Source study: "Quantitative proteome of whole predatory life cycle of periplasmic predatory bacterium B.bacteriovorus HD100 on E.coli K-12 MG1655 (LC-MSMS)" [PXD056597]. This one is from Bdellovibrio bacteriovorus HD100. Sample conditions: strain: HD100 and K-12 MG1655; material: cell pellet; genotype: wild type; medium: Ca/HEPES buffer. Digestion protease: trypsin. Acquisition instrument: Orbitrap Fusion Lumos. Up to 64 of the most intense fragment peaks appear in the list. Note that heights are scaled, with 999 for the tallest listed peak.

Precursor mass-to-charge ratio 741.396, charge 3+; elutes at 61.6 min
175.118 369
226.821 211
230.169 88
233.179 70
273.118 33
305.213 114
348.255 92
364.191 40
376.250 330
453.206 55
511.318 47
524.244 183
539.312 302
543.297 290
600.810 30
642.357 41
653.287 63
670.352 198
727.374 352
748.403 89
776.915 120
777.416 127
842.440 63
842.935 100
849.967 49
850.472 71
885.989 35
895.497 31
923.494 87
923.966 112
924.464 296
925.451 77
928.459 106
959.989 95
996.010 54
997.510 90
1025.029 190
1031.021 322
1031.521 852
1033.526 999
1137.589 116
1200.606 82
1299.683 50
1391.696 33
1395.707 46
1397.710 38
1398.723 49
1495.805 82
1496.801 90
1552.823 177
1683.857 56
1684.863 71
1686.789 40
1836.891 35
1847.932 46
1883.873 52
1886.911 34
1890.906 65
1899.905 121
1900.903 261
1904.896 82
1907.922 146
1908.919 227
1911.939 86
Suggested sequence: [TMTpro]-AYMGPVVDK[TMTpro]EAYDR
Assignment confidence: 99%
Other possibilities: -
Formula: C87[13C]14H158N20[15N]4O29S | Bonds covered: 11 of 13 | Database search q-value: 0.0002 | Species: Bdellovibrio bacteriovorus
Ion assignments: 175.118: y1; 273.118: y2-NH3; 305.213: tag ion; 348.255: a1; 376.250: b1; 453.206: y3; 511.318: a2; 524.244: y4; 539.312: b2; 543.297: y6(2+); 600.810: y7(2+); 642.357: a3; 653.287: y5; 670.352: b3; 727.374: b4; 748.403: y10(2+); 776.915: y11(2+); 777.416: y11(2+) isotope; 842.440: y12(2+); 842.935: y12(2+) isotope; 849.967: b10(2+); 850.472: b10(2+) isotope; 895.497: a6; 923.494: b6; 923.966: y13(2+); 1137.589: b8; 1200.606: y7; 1299.683: y8; 1495.805: y10; 1496.801: y10 isotope; 1552.823: y11; 1683.857: y12; 1684.863: y12 isotope